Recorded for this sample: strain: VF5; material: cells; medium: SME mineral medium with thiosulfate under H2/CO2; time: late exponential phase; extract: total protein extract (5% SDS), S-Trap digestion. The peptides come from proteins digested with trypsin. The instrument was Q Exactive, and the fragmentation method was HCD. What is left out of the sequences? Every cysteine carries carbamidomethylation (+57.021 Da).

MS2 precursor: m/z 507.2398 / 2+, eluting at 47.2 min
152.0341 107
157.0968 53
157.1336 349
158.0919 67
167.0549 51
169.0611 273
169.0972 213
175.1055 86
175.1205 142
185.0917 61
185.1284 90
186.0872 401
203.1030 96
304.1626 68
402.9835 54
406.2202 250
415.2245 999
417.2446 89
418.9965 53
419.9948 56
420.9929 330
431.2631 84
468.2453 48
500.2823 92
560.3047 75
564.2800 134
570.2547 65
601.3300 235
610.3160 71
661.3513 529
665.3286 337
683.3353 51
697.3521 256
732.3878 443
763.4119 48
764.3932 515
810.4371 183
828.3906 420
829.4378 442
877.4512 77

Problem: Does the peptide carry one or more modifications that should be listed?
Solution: Yes. Reportable: oxidation on M5.

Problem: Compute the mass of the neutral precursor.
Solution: 1012.465 Da, i.e. (m/z − 1.00728) × 2.

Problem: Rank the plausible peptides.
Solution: GQYTM[Oxidation]IER (near certain, 99%)

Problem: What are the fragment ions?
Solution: 764.3932 -> y6-CH4SO, 828.3906 -> y6, 186.0872 -> b2, 665.3286 -> y5, 169.0611 -> b2-NH3, 601.3300 -> y5-CH4SO, 175.1205 -> y1, 564.2800 -> y4, 500.2823 -> y4-CH4SO, 417.2446 -> y3, 304.1626 -> y2, 158.0919 -> a2
Further peaks fit a co-eluting peptide: TTISAATGYK (2+, m/z 506.77): 203.1030 -> b2, 468.2453 -> y4, 610.3160 -> y6, 697.3521 -> y7, 810.4371 -> y8